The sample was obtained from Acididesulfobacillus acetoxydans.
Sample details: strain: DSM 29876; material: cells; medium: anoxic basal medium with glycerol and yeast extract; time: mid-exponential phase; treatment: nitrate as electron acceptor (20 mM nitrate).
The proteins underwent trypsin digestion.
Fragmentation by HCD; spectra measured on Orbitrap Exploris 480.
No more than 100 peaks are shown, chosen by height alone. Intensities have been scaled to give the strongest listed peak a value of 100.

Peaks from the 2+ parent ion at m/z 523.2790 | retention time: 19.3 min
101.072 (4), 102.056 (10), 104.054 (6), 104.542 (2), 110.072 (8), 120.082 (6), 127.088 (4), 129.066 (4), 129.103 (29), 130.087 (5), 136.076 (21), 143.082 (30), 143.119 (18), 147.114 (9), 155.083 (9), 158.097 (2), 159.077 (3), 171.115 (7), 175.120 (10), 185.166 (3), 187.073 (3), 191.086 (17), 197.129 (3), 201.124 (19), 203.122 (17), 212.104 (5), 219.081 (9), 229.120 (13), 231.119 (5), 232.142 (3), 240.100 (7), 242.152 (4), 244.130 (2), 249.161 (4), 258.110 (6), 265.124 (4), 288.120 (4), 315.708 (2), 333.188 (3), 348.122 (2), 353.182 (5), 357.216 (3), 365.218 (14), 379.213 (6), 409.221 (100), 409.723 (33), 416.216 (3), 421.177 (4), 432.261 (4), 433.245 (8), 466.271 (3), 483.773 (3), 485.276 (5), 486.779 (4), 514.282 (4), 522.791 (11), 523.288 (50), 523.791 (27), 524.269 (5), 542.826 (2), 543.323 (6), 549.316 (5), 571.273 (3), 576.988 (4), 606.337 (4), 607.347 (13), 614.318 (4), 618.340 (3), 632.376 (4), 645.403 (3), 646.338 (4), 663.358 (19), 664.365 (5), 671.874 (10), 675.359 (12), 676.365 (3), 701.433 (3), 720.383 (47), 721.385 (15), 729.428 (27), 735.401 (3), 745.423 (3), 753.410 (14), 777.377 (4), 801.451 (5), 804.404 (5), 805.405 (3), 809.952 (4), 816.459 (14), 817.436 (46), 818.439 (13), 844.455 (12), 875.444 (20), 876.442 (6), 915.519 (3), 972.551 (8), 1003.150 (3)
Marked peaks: 175.120 y1 +R, 232.142 y2 +G, 379.213 y3 +F, 549.316 y5 +GI, 606.337 y6 +G, 663.358 y7 +G, 720.383 y8 +G, 817.436 y9 +P, 409.221 y9^2+, 229.120 b2 +VE, 646.338 y7-NH3, 201.124 a2, 212.104 internal-PGG, 102.056 imm. E, 120.082 imm. F, 409.723 y9^2+ isotope, 664.365 y7 isotope, 721.385 y8 isotope, 818.439 y9 isotope
Candidate: VEPGGGGIFGR
Conf.: secure
Next best: n/a
Modifications: none
Calculated monoisotopic mass: 1044.5352 Da
Mass error: +7.8 ppm
Explained intensity: 37%
Protein: DNA helicase II (DEACI_2538, A0A8S0WPQ5)
Protein positions: 379-389
Precursor neutral mass: 1044.543 Da
Order taken from the database: V1-E2, G7-I8
Likely also present: SMEQIYEGAIKDPAKQGTK (4+), giving 147.114 y1, 219.081 b2, 348.122 b3, 433.245 y4, 632.376 y6, 729.428 y7, 844.455 y8, 972.551 y9